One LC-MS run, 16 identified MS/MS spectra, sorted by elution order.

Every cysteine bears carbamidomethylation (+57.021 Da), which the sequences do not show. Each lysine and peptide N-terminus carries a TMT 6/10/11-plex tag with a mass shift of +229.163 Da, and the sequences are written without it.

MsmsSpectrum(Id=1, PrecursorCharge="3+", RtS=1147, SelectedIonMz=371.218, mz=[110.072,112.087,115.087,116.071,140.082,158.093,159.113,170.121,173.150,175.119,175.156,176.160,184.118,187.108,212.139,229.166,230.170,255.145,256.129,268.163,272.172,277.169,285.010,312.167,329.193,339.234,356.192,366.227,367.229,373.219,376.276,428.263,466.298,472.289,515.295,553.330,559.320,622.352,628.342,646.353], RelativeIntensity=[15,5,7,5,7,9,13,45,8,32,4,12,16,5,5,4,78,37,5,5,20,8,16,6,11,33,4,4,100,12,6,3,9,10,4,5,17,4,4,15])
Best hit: HVSSVTPR - strong
Explained intensity: 75%
Cleavages seen: 7 of 7
Protein: Microtubule-associated protein tau (Mapt, P10637)
Interpreted peaks: 110.072 = imm(H), 112.087 = imm(R-NH3), 158.093 = y1-NH3, 159.113 = int(VS-CO), 175.119 = y1, 184.118 = b1++, 187.108 = int(VS), 230.170 = whole tag, 255.145 = y2-NH3, 268.163 = b3-H2O++, 272.172 = y2, 277.169 = b3++, 339.234 = a1, 356.192 = y3-NH3, 367.229 = b1, 373.219 = y3, 466.298 = b2, 472.289 = y4, 553.330 = b3, 559.320 = y5, 622.352 = b4-H2O, 628.342 = y6-H2O, 646.353 = y6

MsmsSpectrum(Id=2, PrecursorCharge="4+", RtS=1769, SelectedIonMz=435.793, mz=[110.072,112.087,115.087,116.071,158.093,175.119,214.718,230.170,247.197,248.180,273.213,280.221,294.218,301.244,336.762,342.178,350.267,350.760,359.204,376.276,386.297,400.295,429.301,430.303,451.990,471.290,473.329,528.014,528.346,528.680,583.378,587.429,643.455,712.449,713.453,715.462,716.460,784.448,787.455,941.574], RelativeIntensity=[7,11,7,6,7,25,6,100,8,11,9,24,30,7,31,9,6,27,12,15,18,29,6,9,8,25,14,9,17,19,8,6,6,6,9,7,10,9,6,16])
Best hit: KIVPQKPSR - very strong
Explained intensity: 53%
Cleavages seen: 6 of 8
Protein: Titin (Ttn, A2ASS6)
Interpreted peaks: 112.087 = imm(R-NH3), 158.093 = y1-NH3, 175.119 = y1, 230.170 = whole tag, 294.218 = b1++, 342.178 = y3-NH3, 350.760 = b2++, 359.204 = y3, 400.295 = b3++, 471.290 = y6++, 583.378 = int(PQK), 587.429 = b1, 716.460 = y4, 941.574 = y6

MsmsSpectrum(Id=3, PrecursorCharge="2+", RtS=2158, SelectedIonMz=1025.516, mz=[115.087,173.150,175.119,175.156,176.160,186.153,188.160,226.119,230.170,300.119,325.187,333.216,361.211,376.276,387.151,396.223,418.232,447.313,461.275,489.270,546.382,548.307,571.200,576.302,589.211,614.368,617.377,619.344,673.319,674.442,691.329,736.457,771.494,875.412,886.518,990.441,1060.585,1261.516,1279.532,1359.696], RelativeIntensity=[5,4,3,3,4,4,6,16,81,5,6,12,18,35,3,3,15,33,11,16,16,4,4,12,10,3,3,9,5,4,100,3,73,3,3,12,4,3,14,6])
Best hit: MGASDPSDSSDPQVAK - very strong
Explained intensity: 91%
Cleavages seen: 13 of 15
Protein: Titin (Ttn, A2ASS6)
Interpreted peaks: 226.119 = int(PQ), 230.170 = whole tag, 300.119 = int(SDP), 325.187 = int(PQV), 333.216 = a1, 361.211 = b1, 376.276 = y1, 387.151 = int(SDPS), 396.223 = int(PQVA), 418.232 = b2, 447.313 = y2, 461.275 = a3, 489.270 = b3, 546.382 = y3, 548.307 = a4, 576.302 = b4, 589.211 = int(PSDSSD), 673.319 = b5-H2O, 674.442 = y4, 691.329 = b5, 771.494 = y5, 875.412 = b7, 886.518 = y6, 990.441 = b8, 1060.585 = y8, 1261.516 = b11-H2O, 1279.532 = b11, 1359.696 = y11

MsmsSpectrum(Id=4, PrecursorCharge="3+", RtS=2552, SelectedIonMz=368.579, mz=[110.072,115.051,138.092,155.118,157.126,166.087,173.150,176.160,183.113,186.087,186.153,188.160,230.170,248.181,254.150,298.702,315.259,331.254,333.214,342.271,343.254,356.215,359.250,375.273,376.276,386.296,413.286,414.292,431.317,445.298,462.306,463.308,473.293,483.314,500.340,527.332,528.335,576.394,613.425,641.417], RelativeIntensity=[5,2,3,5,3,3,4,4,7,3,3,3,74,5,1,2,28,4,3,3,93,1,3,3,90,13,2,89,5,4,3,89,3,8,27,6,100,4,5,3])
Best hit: LGAGISK - strong
Explained intensity: 73%
Cleavages seen: 4 of 6
Protein: RAS protein activator like-3 (Rasal3, Q8C2K5)
Interpreted peaks: 186.087 = int(GAG), 230.170 = whole tag, 315.259 = a1, 343.254 = b1, 359.250 = y1-NH3, 376.276 = y1, 445.298 = y2-H2O, 463.308 = y2, 500.340 = a4, 528.335 = b4, 576.394 = y3, 613.425 = a5, 641.417 = b5

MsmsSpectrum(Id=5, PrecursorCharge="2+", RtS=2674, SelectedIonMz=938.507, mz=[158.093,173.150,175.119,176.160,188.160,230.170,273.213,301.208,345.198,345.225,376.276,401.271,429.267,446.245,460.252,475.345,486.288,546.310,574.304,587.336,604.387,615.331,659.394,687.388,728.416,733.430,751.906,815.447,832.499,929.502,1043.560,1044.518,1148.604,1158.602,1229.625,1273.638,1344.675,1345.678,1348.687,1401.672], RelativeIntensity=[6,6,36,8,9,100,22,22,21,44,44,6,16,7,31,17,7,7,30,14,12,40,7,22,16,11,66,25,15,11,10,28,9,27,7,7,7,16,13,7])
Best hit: AQGEISNDVEEVK - very strong
Explained intensity: 52%
Cleavages seen: 11 of 12
Protein: Dystrophin (Dmd, P11531)
Interpreted peaks: 230.170 = whole tag, 273.213 = a1, 301.208 = b1, 376.276 = y1, 401.271 = a2, 429.267 = b2, 475.345 = y2, 486.288 = b3, 587.336 = a4, 604.387 = y3, 615.331 = b4, 728.416 = b5, 733.430 = y4, 815.447 = b6, 832.499 = y5, 1043.560 = y7-H2O, 1044.518 = b8, 1148.604 = y8, 1401.672 = b11

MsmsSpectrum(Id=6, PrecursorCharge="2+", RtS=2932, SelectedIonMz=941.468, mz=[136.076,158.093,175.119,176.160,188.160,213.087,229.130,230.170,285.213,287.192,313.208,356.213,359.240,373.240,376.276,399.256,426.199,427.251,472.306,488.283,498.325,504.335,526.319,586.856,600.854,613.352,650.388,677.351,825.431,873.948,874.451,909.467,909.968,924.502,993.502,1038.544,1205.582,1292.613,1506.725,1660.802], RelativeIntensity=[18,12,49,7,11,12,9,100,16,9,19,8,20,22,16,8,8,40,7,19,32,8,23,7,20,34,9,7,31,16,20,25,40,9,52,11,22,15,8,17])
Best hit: M[Oxidation]NVSPDVNYEELAR - strong
Explained intensity: 67%
Cleavages seen: 6 of 13
Protein: 26S proteasome regulatory subunit 6A (Psmc3, O88685)
Interpreted peaks: 136.076 = imm(Y), 158.093 = y1-NH3, 175.119 = y1, 229.130 = y2-NH3, 230.170 = whole tag, 359.240 = y3, 426.199 = int(PDVN), 427.251 = b2-CH4SO, 488.283 = y4, 526.319 = b3-CH4SO, 613.352 = b4-CH4SO, 677.351 = b4, 825.431 = b6-CH4SO, 909.467 = parent-CH4SO++, 909.968 = parent-CH4SO++ 13C, 924.502 = b7-CH4SO, 993.502 = y8, 1038.544 = b8-CH4SO, 1205.582 = y10, 1292.613 = y11

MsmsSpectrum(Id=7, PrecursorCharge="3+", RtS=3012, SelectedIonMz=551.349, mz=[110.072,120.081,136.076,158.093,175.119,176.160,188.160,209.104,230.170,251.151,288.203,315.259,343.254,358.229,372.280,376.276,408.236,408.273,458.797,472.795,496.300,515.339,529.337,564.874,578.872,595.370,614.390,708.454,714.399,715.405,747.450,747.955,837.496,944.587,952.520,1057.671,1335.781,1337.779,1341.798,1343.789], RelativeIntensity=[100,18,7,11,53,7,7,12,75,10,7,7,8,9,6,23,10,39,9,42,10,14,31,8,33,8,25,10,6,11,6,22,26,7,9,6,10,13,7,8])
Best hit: LKDEIVAHLR - very strong
Explained intensity: 74%
Cleavages seen: 9 of 9
Protein: Complex I intermediate-associated protein 30, mitochondrial (Ndufaf1, Q9CWX2)
Interpreted peaks: 110.072 = imm(H), 158.093 = y1-NH3, 175.119 = y1, 209.104 = int(AH), 230.170 = whole tag, 251.151 = int(HL), 288.203 = y2, 315.259 = a1, 343.254 = b1, 408.236 = y3-NH3, 408.273 = b3++, 472.795 = b4++, 496.300 = y4, 529.337 = b5++, 578.872 = b6++, 595.370 = y5, 614.390 = b7++, 708.454 = y6, 837.496 = y7, 944.587 = b4, 952.520 = y8, 1057.671 = b5

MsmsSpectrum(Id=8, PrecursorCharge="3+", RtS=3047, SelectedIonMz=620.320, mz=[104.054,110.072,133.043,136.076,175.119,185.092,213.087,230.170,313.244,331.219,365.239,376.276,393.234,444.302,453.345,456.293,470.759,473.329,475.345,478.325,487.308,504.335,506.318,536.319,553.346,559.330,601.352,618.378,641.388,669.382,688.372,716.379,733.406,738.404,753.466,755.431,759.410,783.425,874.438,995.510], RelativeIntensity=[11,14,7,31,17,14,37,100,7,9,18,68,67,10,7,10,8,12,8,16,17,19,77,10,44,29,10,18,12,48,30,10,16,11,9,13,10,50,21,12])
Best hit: YLYNPDMDNQK - very strong
Explained intensity: 71%
Cleavages seen: 9 of 10
Protein: Ecto-ADP-ribosyltransferase 3 (Art3, Q8R2G4)
Interpreted peaks: 104.054 = imm(M), 136.076 = imm(Y), 185.092 = int(PD-CO), 213.087 = int(PD), 230.170 = whole tag, 365.239 = a1, 376.276 = y1, 393.234 = b1, 478.325 = a2, 487.308 = y2-NH3, 504.335 = y2, 506.318 = b2, 601.352 = y3-NH3, 618.378 = y3, 641.388 = a3, 669.382 = b3, 716.379 = y4-NH3, 733.406 = y4, 755.431 = a4, 783.425 = b4, 995.510 = b6

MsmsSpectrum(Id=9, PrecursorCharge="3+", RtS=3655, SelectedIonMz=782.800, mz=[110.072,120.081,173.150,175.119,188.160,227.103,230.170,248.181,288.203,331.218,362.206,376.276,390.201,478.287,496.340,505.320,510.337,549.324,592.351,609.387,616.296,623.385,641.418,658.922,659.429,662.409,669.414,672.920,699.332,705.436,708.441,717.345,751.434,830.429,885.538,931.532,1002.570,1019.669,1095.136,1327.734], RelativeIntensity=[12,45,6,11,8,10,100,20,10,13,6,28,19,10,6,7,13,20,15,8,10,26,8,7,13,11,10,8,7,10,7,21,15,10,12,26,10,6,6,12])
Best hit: TFAIKPEVAPELSEK - strong
Explained intensity: 63%
Cleavages seen: 12 of 14
Protein: F-box only protein 40 (Fbxo40, P62932)
Interpreted peaks: 120.081 = imm(F), 227.103 = int(PE), 230.170 = whole tag, 331.218 = b1, 376.276 = y1, 478.287 = b2, 505.320 = y2, 510.337 = b5++, 549.324 = b3, 592.351 = y3, 623.385 = b7++, 662.409 = b4, 672.920 = b8++, 705.436 = y4, 708.441 = b9++, 931.532 = y6, 1002.570 = y7, 1019.669 = b5, 1327.734 = y10

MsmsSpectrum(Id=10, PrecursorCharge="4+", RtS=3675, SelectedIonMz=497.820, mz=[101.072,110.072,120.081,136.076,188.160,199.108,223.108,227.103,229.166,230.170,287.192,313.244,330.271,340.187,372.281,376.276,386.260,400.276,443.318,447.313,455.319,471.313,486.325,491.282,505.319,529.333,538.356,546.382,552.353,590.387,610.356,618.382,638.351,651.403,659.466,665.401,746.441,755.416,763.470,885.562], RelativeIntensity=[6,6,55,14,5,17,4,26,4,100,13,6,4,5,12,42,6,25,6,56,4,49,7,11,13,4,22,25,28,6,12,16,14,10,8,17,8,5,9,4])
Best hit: GIAFQKPEIVAK - very strong
Explained intensity: 78%
Cleavages seen: 10 of 11
Protein: Laminin subunit alpha-2 (Lama2, Q60675)
Interpreted peaks: 101.072 = imm(Q), 120.081 = imm(F), 199.108 = int(PE-CO), 227.103 = int(PE), 230.170 = whole tag, 287.192 = b1, 340.187 = int(PEI), 372.281 = a2, 376.276 = y1, 400.276 = b2, 443.318 = a3, 447.313 = y2, 455.319 = int(KP), 471.313 = b3, 486.325 = int(QK), 546.382 = y3, 552.353 = b6++, 590.387 = a4, 618.382 = b4, 659.466 = y4, 665.401 = b8++, 746.441 = b5, 885.562 = y6

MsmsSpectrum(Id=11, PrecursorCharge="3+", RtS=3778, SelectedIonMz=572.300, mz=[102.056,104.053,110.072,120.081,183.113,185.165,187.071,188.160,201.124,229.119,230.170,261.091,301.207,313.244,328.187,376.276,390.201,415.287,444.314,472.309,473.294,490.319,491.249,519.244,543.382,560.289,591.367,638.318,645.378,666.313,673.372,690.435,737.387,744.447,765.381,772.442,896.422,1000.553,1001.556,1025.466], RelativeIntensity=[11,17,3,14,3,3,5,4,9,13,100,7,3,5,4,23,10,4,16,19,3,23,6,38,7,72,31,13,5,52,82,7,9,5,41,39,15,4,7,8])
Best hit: CEFVMEVTNK - strong
Explained intensity: 64%
Cleavages seen: 9 of 9
Protein: UTP--glucose-1-phosphate uridylyltransferase (Ugp2, Q91ZJ5)
Interpreted peaks: 102.056 = imm(E), 104.053 = imm(M), 120.081 = imm(F), 183.113 = int(VT-H2O), 201.124 = int(VT), 229.119 = int(EV), 230.170 = whole tag, 261.091 = int(ME), 376.276 = y1, 390.201 = b1, 472.309 = y2-H2O, 473.294 = y2-NH3, 490.319 = y2, 491.249 = a2, 519.244 = b2, 591.367 = y3, 638.318 = a3, 666.313 = b3, 690.435 = y4, 737.387 = a4, 765.381 = b4, 896.422 = b5, 1025.466 = b6

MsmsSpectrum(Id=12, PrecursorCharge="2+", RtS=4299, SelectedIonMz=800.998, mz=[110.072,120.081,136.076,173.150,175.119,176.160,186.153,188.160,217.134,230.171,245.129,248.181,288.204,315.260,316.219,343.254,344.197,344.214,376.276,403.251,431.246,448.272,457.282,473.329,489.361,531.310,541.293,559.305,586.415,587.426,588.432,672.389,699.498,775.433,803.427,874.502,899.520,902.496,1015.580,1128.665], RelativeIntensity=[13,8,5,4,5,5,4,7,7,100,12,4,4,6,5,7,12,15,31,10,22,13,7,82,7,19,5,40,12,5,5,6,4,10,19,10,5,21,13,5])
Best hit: NSQPFVLLPK - very strong
Explained intensity: 81%
Cleavages seen: 8 of 9
Protein: Protein Niban 1 (Niban1, Q3UW53)
Interpreted peaks: 120.081 = imm(F), 217.134 = int(PF-CO), 230.171 = whole tag, 245.129 = int(PF), 316.219 = a1, 344.197 = int(PFV), 344.214 = b1, 376.276 = y1, 403.251 = a2, 431.246 = b2, 457.282 = int(PFVL), 473.329 = y2, 531.310 = a3, 541.293 = b3-H2O, 559.305 = b3, 586.415 = y3, 699.498 = y4, 775.433 = a5, 803.427 = b5, 874.502 = a6, 902.496 = b6, 1015.580 = b7, 1128.665 = b8

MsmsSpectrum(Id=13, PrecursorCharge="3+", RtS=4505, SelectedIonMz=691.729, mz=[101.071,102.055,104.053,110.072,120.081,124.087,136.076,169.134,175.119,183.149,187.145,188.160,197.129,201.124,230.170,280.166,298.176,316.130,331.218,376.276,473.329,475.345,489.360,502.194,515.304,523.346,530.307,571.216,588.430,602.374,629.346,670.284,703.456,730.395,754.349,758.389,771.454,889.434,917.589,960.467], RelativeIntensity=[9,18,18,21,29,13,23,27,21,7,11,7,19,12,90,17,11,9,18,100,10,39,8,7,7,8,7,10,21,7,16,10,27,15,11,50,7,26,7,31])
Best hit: TPSNEMAPVTIDLVK - very strong
Explained intensity: 71%
Cleavages seen: 11 of 14
Protein: PAX3- and PAX7-binding protein 1 (Paxbp1, P58501)
Interpreted peaks: 102.055 = imm(E), 104.053 = imm(M), 169.134 = int(PV-CO), 197.129 = int(PV), 201.124 = int(VT), 230.170 = whole tag, 280.166 = int(PVT-H2O), 298.176 = int(PVT), 331.218 = b1, 376.276 = y1, 475.345 = y2, 515.304 = b3, 588.430 = y3, 629.346 = b4, 703.456 = y4, 730.395 = a5, 758.389 = b5, 889.434 = b6, 917.589 = y6, 960.467 = b7

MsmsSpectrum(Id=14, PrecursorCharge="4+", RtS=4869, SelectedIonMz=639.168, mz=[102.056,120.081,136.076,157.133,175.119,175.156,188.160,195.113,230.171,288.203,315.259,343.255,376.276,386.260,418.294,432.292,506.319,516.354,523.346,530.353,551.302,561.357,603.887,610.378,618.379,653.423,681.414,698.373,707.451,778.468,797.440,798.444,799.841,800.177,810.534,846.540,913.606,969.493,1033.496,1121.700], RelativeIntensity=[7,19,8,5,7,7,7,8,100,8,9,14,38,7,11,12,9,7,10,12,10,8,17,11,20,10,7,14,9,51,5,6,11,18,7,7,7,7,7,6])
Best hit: LYKPVFVLKPASFK - very strong
Explained intensity: 65%
Cleavages seen: 11 of 13
Protein: Titin (Ttn, A2ASS6)
Interpreted peaks: 120.081 = imm(F), 136.076 = imm(Y), 230.171 = whole tag, 315.259 = a1, 343.255 = b1, 376.276 = y1, 432.292 = b3++, 506.319 = b2, 523.346 = y2, 530.353 = b5++, 603.887 = b6++, 610.378 = y3, 618.379 = int(YKP), 653.423 = b7++, 681.414 = y4, 778.468 = y5, 913.606 = int(PVFVLK)

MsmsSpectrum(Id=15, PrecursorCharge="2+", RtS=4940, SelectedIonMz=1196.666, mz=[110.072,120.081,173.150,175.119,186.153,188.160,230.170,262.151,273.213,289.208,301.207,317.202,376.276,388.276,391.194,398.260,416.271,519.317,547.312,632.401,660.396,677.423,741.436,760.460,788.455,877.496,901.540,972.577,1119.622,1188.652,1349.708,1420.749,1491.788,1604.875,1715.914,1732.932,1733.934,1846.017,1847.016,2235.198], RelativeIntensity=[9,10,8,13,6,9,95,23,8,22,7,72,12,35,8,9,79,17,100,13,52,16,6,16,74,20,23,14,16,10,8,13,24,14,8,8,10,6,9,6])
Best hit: SVMLQIAATELEKEESR - very strong
Explained intensity: 88%
Cleavages seen: 13 of 16
Protein: Troponin I, fast skeletal muscle (Tnni2, P13412)
Interpreted peaks: 175.119 = y1, 230.170 = whole tag, 262.151 = y2, 289.208 = a1, 317.202 = b1, 388.276 = a2, 391.194 = y3, 398.260 = b2-H2O, 416.271 = b2, 519.317 = a3, 547.312 = b3, 632.401 = a4, 660.396 = b4, 760.460 = a5, 788.455 = b5, 877.496 = y5, 901.540 = b6, 972.577 = b7, 1119.622 = y7, 1349.708 = y9, 1420.749 = y10, 1491.788 = y11, 1604.875 = y12, 1715.914 = y13-NH3, 1732.932 = y13, 1733.934 = y13 13C, 1846.017 = y14, 1847.016 = y14 13C

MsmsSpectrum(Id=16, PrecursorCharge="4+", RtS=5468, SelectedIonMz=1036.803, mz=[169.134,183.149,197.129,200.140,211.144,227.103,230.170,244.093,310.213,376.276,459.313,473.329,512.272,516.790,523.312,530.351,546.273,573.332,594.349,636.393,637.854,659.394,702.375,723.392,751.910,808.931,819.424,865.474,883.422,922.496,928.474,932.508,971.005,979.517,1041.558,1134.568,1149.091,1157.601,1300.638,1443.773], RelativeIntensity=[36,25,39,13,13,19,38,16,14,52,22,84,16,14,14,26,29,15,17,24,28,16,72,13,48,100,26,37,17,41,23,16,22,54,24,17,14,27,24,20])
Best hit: SNDKELEEVNLNNIQDIPIPVLSDLCEAM[Oxidation]K - very strong
Explained intensity: 82%
Cleavages seen: 16 of 29
Protein: Tropomodulin-4 (Tmod4, Q9JLH8)
Interpreted peaks: 169.134 = int(PV-CO), 183.149 = int(IP-CO), 197.129 = int(PV), 211.144 = int(IP), 230.170 = whole tag, 244.093 = int(QD), 310.213 = int(IPV), 376.276 = y1, 459.313 = y2-CH4SO, 512.272 = int(PVLSD), 516.790 = b5++, 523.312 = y2, 530.351 = y3-CH4SO, 546.273 = b3, 573.332 = b6++, 594.349 = y3, 637.854 = b7++, 659.394 = y4-CH4SO, 702.375 = b8++, 723.392 = y4, 751.910 = b9++, 808.931 = b10++, 819.424 = y5-CH4SO, 865.474 = b11++, 883.422 = y5, 922.496 = b12++, 932.508 = y6-CH4SO, 971.005 = b13-NH3++, 979.517 = b13++, 1134.568 = y8-CH4SO, 1149.091 = b16-NH3++, 1157.601 = b16++, 1443.773 = y11-CH4SO

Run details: The origin of the sample is Mus musculus. Recorded for this sample: material: skeletal muscle. Proteins were proteolysed with trypsin. Instrument for these spectra: Q Exactive HF.